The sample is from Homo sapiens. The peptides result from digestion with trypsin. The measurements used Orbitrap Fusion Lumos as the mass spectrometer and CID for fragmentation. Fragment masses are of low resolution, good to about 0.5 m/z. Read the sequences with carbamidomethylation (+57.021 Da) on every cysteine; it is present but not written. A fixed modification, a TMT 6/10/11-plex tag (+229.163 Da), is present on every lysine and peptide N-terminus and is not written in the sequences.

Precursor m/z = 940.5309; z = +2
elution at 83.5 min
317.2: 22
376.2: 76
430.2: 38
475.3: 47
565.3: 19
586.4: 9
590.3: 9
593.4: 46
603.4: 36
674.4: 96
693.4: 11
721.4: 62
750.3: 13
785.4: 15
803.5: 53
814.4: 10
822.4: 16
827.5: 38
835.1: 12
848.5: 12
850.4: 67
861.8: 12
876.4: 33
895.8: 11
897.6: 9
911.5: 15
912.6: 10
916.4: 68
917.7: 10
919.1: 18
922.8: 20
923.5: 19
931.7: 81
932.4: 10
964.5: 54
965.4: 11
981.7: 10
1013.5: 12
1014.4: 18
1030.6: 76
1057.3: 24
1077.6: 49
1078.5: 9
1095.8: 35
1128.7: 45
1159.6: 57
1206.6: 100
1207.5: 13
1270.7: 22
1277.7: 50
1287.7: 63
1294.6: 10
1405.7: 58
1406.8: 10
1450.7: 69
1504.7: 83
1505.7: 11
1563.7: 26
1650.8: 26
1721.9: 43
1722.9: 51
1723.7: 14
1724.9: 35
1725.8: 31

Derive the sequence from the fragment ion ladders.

The precursor is at m/z 940.5309, its charge is 2+, and its neutral mass is 1879.047 Da.

y series read C-terminus first; origin at water plus a proton (19.018):
y1 376.2: +357.2 = K(+229.16)
y2 475.3: +99.1 = V
y3 603.4: +128.1 = Q
y4 674.4: +71.0 = A
y5 803.5: +129.1 = E
y6 916.4: +112.9 = L/I
y7 1030.6: +114.2 = N
y8 1159.6: +129.0 = E
y9 1287.7: +128.1 = Q
y10 1450.7: +163.0 = Y
y11 1563.7: +113.0 = L/I
Beyond the last y ion, up to the whole peptide (MH+): 316.4 = S with the terminal +229.16

b ions, from the N-terminus, starting at a proton (1.007):
b1 317.2: +316.2 = S with the terminal +229.16
b2 430.2: +113.0 = L/I
b3 593.4: +163.2 = Y
b4 721.4: +128.0 = Q
b5 850.4: +129.0 = E
b6 964.5: +114.1 = N
b7 1077.6: +113.1 = L/I
b8 1206.6: +129.0 = E
b9 1277.7: +71.1 = A
b10 1405.7: +128.0 = Q
b11 1504.7: +99.0 = V
From: last b ion; to: whole peptide (MH+ - H2O); difference: 357.3 = K(+229.16)

The assignment is SLYQENLEAQVK, and calculation gives its mass as 1879.046 Da. Telling L from I takes more than these masses.

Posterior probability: 99%
Peak annotations:
317.2: b1
376.2: y1
430.2: b2
475.3: y2
565.3: a3
586.4: y3-NH3
593.4: b3
603.4: y3
674.4: y4
693.4: a4
721.4: b4
785.4: y5-H2O
803.5: y5
822.4: a5
850.4: b5
916.4: y6
931.7: prec-H2O^2
964.5: b6
965.4: b6+i
1013.5: y7-NH3
1030.6: y7
1077.6: b7
1078.5: b7+i
1159.6: y8
1206.6: b8
1207.5: b8+i
1270.7: y9-NH3
1277.7: b9
1287.7: y9
1405.7: b10
1406.8: b10+i
1450.7: y10
1504.7: b11
1505.7: b11+i
1563.7: y11